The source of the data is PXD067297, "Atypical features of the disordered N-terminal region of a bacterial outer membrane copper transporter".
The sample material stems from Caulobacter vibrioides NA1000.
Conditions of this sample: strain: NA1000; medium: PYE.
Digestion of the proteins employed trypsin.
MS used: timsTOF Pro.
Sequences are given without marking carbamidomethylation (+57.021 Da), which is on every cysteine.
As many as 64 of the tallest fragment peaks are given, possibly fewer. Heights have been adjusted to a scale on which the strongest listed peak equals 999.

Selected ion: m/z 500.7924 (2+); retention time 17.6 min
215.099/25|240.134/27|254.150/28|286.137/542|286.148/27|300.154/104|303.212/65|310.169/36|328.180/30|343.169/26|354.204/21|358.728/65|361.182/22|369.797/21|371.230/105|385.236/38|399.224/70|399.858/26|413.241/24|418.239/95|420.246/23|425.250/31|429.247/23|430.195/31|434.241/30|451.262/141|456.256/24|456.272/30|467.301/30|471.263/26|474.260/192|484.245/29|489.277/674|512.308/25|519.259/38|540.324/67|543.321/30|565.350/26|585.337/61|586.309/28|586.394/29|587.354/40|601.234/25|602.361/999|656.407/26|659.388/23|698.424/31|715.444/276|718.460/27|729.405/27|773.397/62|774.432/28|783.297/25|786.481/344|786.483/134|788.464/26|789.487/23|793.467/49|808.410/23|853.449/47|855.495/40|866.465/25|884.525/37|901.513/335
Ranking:
- VDALIADRK: firm
Modifications: none; Formula: C43H77N13O14; Monoisotopic mass: 999.5713 Da; Error: -1.0 ppm; Explained intensity: 67%; Bond coverage: 7 of 8; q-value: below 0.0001; Protein match: Alanine--tRNA ligase (alaS, Q9A5C1)
Fragment assignments:
* 215.099 = b2+
* 286.137 = b3+
* 300.154 = internal DAL
* 303.212 = y2+
* 343.169 = internal ADR
* 371.230 = a4+
* 385.236 = y7-NH3++
* 399.224 = b4+
* 413.241 = internal DALI
* 418.239 = y3+
* 451.262 = y8++
* 456.256 = internal IADR
* 471.263 = y4-H2O+
* 489.277 = y4+
* 512.308 = b5+
* 585.337 = y5-NH3+
* 602.361 = y5+
* 698.424 = y6-NH3+
* 715.444 = y6+
* 786.483 = y7+
* 901.513 = y8+